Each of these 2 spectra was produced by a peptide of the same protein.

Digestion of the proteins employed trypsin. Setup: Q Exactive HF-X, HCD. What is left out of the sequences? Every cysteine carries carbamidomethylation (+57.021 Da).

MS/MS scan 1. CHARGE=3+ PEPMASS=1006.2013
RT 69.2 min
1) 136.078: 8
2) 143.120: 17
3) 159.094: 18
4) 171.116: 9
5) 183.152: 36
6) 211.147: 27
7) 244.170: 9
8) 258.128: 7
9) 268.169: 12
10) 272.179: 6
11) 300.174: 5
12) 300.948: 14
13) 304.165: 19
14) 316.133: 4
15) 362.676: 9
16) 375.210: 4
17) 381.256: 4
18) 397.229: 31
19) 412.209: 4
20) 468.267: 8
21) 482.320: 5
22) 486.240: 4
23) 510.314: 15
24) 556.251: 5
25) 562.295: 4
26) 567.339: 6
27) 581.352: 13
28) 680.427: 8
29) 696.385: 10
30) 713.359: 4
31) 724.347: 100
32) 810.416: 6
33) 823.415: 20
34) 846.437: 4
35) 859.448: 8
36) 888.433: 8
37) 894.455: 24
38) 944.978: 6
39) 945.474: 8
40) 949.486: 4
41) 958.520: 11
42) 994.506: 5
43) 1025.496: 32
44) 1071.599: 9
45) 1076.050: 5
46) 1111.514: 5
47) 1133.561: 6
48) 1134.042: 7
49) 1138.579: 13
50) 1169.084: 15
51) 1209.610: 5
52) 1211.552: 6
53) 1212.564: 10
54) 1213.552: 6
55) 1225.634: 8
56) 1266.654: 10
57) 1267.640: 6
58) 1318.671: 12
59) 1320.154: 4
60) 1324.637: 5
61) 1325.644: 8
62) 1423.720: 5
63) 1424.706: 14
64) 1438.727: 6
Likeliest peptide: AVPIWIADYVLSTYGTGAIMAVPAHDER (confidence 0.90)
Peak identities: {"y2": 304.165, "y4": 556.251, "y6": 724.347, "y6²⁺": 362.676, "y7": 823.415, "y7²⁺": 412.209, "y8": 894.455, "y9": 1025.496, "y10": 1138.579, "y11": 1209.610, "y12": 1266.654, "y14": 1424.706, "y17²⁺": 888.433, "y18²⁺": 944.978, "y19²⁺": 994.506, "y20²⁺": 1076.050, "y21²⁺": 1133.561, "y22²⁺": 1169.084, "y23²⁺": 1225.634, "y24²⁺": 1318.671, "y26²⁺": 1423.720, "y26³⁺": 949.486, "b2": 171.116, "b3": 268.169, "b4": 381.256, "b5": 567.339, "b6": 680.427, "a2": 143.120, "internal-PI-CO": 183.152, "internal-PI": 211.147, "internal-IW-CO": 272.179, "internal-IW": 300.174, "internal-PIW": 397.229, "internal-WIAD": 486.240, "internal-PIWI": 510.314, "internal-PIWIA": 581.352, "internal-PIWIAD": 696.385, "immonium Y": 136.078, "immonium W": 159.094, "y18²⁺ isotope": 945.474}

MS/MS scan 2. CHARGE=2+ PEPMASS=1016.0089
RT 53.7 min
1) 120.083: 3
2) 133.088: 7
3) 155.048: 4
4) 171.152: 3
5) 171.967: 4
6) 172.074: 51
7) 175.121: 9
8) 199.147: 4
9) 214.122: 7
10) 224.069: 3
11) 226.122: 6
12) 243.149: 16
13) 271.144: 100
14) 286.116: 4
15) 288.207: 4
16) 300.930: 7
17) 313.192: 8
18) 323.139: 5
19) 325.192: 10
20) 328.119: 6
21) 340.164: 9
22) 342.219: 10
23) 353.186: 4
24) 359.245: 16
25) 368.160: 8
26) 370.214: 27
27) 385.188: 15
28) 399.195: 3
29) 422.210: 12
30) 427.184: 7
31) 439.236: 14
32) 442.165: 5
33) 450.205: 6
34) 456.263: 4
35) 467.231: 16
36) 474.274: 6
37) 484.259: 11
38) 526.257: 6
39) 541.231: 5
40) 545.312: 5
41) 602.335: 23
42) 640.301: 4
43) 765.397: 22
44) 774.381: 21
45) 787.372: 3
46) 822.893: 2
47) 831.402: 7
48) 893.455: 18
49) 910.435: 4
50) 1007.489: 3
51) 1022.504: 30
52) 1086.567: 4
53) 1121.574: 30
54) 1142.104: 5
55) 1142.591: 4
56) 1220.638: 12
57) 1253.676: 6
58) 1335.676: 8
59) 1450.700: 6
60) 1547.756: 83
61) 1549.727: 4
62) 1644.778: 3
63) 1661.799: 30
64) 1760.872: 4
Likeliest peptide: GNVVNPDDVVEQYGADALR (confidence 0.99)
Peak identities: {"y1": 175.121, "y2": 288.207, "y3": 359.245, "y4": 474.274, "y5": 545.312, "y6": 602.335, "y7": 765.397, "y8": 893.455, "y9": 1022.504, "y10": 1121.574, "y11": 1220.638, "y12": 1335.676, "y13": 1450.700, "y14": 1547.756, "y14²⁺": 774.381, "y15": 1661.799, "y15²⁺": 831.402, "y16": 1760.872, "b2": 172.074, "b3": 271.144, "b4": 370.214, "b5": 484.259, "b9": 910.435, "y3-NH3": 342.219, "y4-H2O": 456.263, "y15-NH3": 1644.778, "y15-NH3²⁺": 822.893, "b2-NH3": 155.048, "b4-NH3": 353.186, "b5-NH3": 467.231, "a3": 243.149, "precursor-NH3²⁺": 1007.489, "internal-VV-CO": 171.152, "internal-VV": 199.147, "internal-NV": 214.122, "internal-NVV": 313.192, "internal-PDD": 328.119, "internal-NPDD": 442.165, "internal-PDDVV": 526.257}

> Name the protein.
Leucine--tRNA ligase (leuS, A0A2X0SDT2, Brochothrix thermosphacta).

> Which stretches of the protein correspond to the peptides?
AVPIWIADYVLSTYGTGAIMAVPAHDER (317-344), GNVVNPDDVVEQYGADALR (582-600).

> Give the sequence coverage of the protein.
47 of the 805 residues, or 6%.